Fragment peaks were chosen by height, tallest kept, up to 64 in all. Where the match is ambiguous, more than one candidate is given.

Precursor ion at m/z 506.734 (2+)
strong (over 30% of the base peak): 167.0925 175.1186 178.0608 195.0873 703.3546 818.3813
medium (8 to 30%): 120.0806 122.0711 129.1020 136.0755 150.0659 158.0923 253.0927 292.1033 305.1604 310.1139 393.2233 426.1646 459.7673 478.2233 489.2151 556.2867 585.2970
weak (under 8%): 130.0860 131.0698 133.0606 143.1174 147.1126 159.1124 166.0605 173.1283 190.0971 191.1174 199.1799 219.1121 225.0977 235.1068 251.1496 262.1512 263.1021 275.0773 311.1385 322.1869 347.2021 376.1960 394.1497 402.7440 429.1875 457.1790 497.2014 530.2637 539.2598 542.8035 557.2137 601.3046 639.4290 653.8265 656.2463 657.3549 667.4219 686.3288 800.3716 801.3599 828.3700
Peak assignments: y1+ +R at 175.1186, y2+ +F at 322.1869, y3+ +A at 393.2233, y4+ +Y at 556.2867, y5+ +F at 703.3546, y6+ +D at 818.3813, y7++ +H at 478.2233, b2+ +GH at 195.0873, b3+ +D at 310.1139, b4+ +F at 457.1790, y1-NH3+ at 158.0923, y2-NH3+ at 305.1604, y3-NH3+ at 376.1960, y4-NH3+ at 539.2598, y5-NH3+ at 686.3288, y6-H2O+ at 800.3716, y6-NH3+ at 801.3599, b3-H2O+ at 292.1033, a2+ at 167.0925, a4+ at 429.1875, AF-CO internal at 191.1174, AF internal at 219.1121, HD-CO internal at 225.0977, YA internal at 235.1068, HD internal at 253.0927, DF internal at 263.1021, FY internal at 311.1385, DFY internal at 426.1646, DFYA internal at 497.2014, immonium F at 120.0806, immonium Y at 136.0755
Interpretation: GHDFYAFR
Assignment confidence: almost certain
Runners-up: -
Monoisotopic mass: 1011.4563 Da; Matched intensity: 71%; Order not shown by the fragments: none

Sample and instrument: Organism: Marchantia polymorpha. Peptides were produced with trypsin as the protease. Measured on Orbitrap Exploris 480 (HCD).